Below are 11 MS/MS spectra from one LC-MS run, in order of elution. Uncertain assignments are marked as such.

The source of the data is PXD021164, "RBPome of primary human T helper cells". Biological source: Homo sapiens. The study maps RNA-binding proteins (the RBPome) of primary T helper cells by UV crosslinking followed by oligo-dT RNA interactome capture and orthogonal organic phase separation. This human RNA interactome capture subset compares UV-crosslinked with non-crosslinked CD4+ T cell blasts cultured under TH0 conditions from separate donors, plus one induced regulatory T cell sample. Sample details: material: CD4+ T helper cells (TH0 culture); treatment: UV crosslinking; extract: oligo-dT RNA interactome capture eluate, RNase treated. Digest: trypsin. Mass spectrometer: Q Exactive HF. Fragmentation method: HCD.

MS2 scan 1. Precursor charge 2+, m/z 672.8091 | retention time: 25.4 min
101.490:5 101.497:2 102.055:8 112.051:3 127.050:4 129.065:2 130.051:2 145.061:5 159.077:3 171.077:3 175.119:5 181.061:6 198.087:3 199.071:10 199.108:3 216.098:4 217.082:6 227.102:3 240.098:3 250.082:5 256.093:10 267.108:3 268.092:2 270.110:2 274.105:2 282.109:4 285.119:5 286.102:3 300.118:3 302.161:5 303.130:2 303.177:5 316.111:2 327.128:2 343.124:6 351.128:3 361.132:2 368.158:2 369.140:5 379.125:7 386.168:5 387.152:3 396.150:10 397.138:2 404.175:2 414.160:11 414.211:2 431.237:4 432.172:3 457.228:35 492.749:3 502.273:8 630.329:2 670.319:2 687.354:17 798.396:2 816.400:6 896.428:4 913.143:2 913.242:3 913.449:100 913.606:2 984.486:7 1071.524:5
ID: GSESAPEGQAQQR (0.99)
Theoretical neutral mass: 1343.6066 Da
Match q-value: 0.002
Source protein: Y-box-binding protein 1 (YBX1, P67809)
Position in protein: 173-185
Species: Homo sapiens
Peptide ends: one end was not made by the enzyme
Residues the ladder does not order: G1-S2
Peaks accounted for:
102.055  imm E
127.050  b2-H2O
145.061  b2
159.077  SA internal
175.119  y1
199.071  SE-H2O internal
199.108  PE-CO internal
217.082  SE internal
227.102  PE internal
256.093  b3-H2O
274.105  b3
303.177  y2
343.124  b4-H2O
361.132  b4
386.168  EGQA internal
404.175  a5
414.160  b5-H2O
414.211  y3-NH3
431.237  y3
432.172  b5
457.228  y8^2
492.749  y9^2
502.273  y4
630.329  y5
670.319  y6-NH3
687.354  y6
798.396  y7-H2O
816.400  y7
896.428  y8-NH3
913.449  y8
984.486  y9
1071.524  y10

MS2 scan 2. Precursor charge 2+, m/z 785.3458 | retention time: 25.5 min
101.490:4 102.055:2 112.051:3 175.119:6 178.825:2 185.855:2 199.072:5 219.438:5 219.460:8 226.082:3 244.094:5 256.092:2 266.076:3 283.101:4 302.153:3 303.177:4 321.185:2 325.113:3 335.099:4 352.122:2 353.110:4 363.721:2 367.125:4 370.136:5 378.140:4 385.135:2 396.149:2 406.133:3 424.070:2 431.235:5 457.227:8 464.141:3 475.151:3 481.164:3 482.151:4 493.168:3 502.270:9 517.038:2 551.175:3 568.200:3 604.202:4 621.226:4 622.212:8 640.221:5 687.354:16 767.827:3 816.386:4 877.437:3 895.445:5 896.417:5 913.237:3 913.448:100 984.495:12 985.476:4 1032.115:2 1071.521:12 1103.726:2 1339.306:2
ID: NE[Dehydrated]GSESAPEGQAQQR (0.60); or NEGS[Dehydrated]ESAPEGQAQQR (0.20); or something else (0.20)
Peaks accounted for for the leading candidate:
102.055  imm E
175.119  y1
226.082  b2
256.092  E[Dehydrated]GS internal
266.076  b3-NH3
283.101  b3
303.177  y2
352.122  b4-H2O
353.110  b4-NH3
370.136  b4
385.135  E[Dehydrated]GSE internal
431.235  y3
457.227  y8^2
481.164  b5-H2O
482.151  b5-NH3
502.270  y4
568.200  b6-H2O
640.221  b7-NH3
687.354  y6
816.386  y7
895.445  y8-H2O
896.417  y8-NH3
913.448  y8
984.495  y9
1071.521  y10

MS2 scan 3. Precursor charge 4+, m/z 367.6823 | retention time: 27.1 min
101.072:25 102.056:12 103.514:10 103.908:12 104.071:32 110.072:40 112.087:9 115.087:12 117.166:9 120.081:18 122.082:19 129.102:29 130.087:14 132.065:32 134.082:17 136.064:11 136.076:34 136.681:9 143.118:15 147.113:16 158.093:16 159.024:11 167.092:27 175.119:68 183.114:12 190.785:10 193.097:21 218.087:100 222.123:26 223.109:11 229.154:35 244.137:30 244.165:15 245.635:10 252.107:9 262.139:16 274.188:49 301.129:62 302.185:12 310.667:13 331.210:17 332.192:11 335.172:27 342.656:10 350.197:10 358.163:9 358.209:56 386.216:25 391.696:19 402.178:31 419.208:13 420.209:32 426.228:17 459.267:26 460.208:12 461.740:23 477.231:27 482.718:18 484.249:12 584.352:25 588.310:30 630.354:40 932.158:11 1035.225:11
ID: YHTINGH[Carbamidomethyl]NAEVR (0.75); or something else (0.25)
Peaks accounted for:
102.056  imm E
110.072  imm H
112.087  imm R-NH3
136.076  imm Y
158.093  y1-NH3
175.119  y1
274.188  y2
301.129  b2
391.696  y6^2
402.178  b3
420.209  y7^2
477.231  y8^2
588.310  y5

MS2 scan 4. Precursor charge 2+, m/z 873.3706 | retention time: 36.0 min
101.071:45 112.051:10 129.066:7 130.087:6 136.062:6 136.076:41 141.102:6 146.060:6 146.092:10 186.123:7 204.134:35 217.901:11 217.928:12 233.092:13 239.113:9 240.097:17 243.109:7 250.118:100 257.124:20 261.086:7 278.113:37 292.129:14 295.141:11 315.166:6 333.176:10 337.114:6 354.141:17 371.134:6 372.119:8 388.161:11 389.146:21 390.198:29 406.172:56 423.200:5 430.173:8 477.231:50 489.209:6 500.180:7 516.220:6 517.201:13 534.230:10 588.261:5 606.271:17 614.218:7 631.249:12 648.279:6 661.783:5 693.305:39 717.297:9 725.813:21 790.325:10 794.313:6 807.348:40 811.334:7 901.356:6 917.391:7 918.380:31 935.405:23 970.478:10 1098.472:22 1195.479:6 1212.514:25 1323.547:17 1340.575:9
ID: NYQQNYQNSESGEK[Carbamidomethyl] (0.40); or NYQQNYQNSESGE[Carbamidomethyl]K (0.35); or something else (0.25)
Peaks accounted for for the leading candidate:
101.071  imm Q
136.076  imm Y
186.123  y1-H2O
204.134  y1
243.109  QN internal
250.118  a2
257.124  QQ internal
261.086  b2-NH3
278.113  b2
292.129  YQ internal
315.166  y2-H2O
333.176  y2
388.161  b3-H2O
389.146  b3-NH3
390.198  y3
406.172  b3
477.231  y4
516.220  b4-H2O
517.201  b4-NH3
534.230  b4
588.261  y5-H2O
606.271  y5
631.249  b5-NH3
648.279  b5
661.783  y11-H2O^2
693.305  y6
725.813  y12-H2O^2
790.325  y7-NH3
794.313  b6-NH3
807.348  y7
811.334  b6
917.391  y8-H2O
918.380  y8-NH3
935.405  y8
1098.472  y9
1195.479  y10-NH3
1212.514  y10
1323.547  y11-NH3
1340.575  y11

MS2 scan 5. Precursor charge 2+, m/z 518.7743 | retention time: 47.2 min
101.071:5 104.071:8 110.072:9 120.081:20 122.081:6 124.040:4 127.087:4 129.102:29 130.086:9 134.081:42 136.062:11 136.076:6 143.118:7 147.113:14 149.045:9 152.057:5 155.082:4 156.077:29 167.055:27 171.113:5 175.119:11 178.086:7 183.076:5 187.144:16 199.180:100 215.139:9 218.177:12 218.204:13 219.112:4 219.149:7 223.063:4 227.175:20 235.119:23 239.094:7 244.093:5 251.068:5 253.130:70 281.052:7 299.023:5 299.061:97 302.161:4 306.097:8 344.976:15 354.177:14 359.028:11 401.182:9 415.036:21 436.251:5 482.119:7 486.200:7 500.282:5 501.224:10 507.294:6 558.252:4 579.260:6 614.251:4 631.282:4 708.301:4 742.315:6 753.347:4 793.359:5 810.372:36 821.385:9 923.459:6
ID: IIGGNEVTPH (0.99)
Theoretical neutral mass: 1035.5349 Da
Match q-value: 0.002
Source protein: Granzyme A (GZMA, P12544)
Position in protein: 29-38
Species: Homo sapiens
Peptide ends: one end was not made by the enzyme
Residues the ladder does not order: G4-V7
Peaks accounted for:
110.072  imm H
156.077  y1
199.180  a2
227.175  b2
235.119  y2-H2O
253.130  y2
354.177  y3
753.347  y7
810.372  y8
923.459  y9

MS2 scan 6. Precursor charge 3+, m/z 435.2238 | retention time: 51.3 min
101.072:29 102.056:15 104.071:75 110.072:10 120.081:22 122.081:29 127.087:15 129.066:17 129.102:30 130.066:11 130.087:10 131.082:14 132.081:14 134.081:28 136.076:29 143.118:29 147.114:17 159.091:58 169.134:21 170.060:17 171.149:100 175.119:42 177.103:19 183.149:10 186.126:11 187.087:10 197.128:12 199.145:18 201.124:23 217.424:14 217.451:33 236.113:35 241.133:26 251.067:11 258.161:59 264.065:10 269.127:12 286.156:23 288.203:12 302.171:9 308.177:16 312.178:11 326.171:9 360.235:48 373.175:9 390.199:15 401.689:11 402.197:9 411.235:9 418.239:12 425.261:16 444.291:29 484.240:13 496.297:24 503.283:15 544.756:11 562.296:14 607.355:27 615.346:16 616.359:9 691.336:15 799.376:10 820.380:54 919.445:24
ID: VVWVEESDK[Carbamidomethyl]R (0.70); or something else (0.30)
Peaks accounted for:
102.056  imm E
159.091  imm W
171.149  a2
175.119  y1
199.145  b2
360.235  y2
401.689  y6-H2O^2
544.756  y8-NH3^2
562.296  y4
691.336  y5
820.380  y6
919.445  y7

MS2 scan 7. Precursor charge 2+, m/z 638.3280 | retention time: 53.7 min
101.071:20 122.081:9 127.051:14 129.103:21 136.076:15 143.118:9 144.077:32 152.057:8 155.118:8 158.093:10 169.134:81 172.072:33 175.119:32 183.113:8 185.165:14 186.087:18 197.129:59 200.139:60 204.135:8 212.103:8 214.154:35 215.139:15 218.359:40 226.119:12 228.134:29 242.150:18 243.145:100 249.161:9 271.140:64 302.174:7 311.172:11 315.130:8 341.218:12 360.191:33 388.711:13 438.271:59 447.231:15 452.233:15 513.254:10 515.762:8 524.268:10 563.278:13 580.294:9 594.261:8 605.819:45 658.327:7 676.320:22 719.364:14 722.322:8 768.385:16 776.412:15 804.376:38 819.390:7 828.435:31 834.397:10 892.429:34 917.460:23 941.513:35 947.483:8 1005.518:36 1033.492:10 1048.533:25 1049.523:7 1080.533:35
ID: [Carbamidomethyl]-NVIGLQM[Oxidation]GTNR (0.85); or something else (0.15)
Theoretical neutral mass: 1274.6401 Da
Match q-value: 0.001
Source protein: Transgelin-2 (TAGLN2, P37802)
Position in protein: 172-182
Species: Homo sapiens
Residues the ladder does not order: G4-L5, G8-N10
Peaks accounted for:
101.071  imm Q
144.077  a1
158.093  y1-NH3
172.072  b1
175.119  y1
243.145  a2
271.140  b2
447.231  y4
594.261  y5
658.327  y6-CH4SO
722.322  y6
828.435  y8-CH4SO
892.429  y8
941.513  y9-CH4SO
1005.518  y9

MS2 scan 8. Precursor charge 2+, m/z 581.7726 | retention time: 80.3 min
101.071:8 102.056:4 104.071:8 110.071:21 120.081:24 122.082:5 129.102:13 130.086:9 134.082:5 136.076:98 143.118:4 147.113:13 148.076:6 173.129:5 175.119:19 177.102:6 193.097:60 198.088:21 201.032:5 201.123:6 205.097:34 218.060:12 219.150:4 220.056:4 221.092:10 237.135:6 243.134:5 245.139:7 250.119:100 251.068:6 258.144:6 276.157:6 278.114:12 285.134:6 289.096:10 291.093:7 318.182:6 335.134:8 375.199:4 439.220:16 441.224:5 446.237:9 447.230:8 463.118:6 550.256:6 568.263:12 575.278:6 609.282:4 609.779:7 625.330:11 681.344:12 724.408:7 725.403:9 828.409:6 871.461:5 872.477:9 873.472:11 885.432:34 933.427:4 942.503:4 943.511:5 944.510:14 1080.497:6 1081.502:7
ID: [Carbamidomethyl]-GYGFIEYEK (0.70); or something else (0.30)
Peaks accounted for:
102.056  imm E
120.081  imm F
129.102  y1-H2O
130.086  y1-NH3
136.076  imm Y
147.113  y1
177.102  GF-CO internal
193.097  YG-CO internal
205.097  GF internal
221.092  YG internal
243.134  IE internal
250.119  a2
258.144  y2-H2O
276.157  y2
278.114  b2
318.182  GFI internal
335.134  b3
439.220  y3
550.256  y4-H2O
568.263  y4
681.344  y5
828.409  y6
885.432  y7

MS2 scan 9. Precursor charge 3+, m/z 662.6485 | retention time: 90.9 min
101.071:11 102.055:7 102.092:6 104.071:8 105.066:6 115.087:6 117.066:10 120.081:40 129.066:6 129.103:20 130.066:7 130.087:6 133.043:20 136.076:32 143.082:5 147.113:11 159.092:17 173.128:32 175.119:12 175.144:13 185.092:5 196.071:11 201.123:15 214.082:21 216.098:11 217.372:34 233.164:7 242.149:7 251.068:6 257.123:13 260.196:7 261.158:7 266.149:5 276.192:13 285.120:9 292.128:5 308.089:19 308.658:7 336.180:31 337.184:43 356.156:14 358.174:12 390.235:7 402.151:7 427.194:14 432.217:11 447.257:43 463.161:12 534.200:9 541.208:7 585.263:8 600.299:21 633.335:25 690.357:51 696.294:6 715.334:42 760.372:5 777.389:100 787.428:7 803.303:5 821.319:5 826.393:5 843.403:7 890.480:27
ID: SLGYAYVNFQQPADAE[Carbamidomethyl]R (0.35); or something else (0.65)
Peaks accounted for:
101.071  imm Q
120.081  imm F
136.076  imm Y
173.128  a2
175.119  y1
201.123  b2
292.128  GYA internal
358.174  y6^2
432.217  y3
715.334  y6
843.403  y7

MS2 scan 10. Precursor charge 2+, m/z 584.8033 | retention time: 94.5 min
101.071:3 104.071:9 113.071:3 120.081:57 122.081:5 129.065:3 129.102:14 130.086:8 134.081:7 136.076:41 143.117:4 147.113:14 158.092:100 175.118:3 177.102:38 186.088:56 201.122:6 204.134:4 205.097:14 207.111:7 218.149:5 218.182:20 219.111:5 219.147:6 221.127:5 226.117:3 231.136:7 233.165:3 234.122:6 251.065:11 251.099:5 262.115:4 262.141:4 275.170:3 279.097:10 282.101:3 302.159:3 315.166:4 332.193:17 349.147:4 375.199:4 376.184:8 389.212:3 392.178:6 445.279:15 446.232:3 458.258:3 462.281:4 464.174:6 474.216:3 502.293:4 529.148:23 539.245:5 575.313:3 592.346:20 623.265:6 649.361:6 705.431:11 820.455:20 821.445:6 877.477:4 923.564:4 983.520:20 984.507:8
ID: [Carbamidomethyl]-GAYDIFLNAK (0.70); or something else (0.30)
Peaks accounted for:
120.081  imm F
129.102  y1-H2O
130.086  y1-NH3
136.076  imm Y
147.113  y1
158.092  a2
186.088  b2
201.122  y2-NH3
218.149  y2
279.097  YD internal
315.166  y3-NH3
332.193  y3
349.147  b3
376.184  DIF internal
445.279  y4
464.174  b4
575.313  y5-NH3
592.346  y5
705.431  y6
820.455  y7
983.520  y8

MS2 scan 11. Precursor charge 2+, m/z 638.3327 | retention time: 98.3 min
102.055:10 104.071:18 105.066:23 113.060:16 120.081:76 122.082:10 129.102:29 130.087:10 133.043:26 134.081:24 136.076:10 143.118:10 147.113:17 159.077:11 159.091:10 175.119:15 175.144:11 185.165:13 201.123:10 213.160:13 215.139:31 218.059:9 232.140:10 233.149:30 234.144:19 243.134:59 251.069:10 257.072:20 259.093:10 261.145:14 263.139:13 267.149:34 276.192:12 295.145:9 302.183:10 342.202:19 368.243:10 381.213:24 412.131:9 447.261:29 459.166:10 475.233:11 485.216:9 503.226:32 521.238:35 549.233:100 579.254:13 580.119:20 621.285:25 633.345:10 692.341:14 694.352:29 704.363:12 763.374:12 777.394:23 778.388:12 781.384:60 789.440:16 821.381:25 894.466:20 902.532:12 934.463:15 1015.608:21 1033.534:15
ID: IEVIEIMTD[Carbamidomethyl]R (0.65); or IEVIEIM[Carbamidomethyl]TDR (0.05); or something else (0.30)
Peaks accounted for for the leading candidate:
102.055  imm E
175.119  y1
215.139  a2
243.134  b2
342.202  b3
579.254  y4
692.341  y5
821.381  y6
934.463  y7
1033.534  y8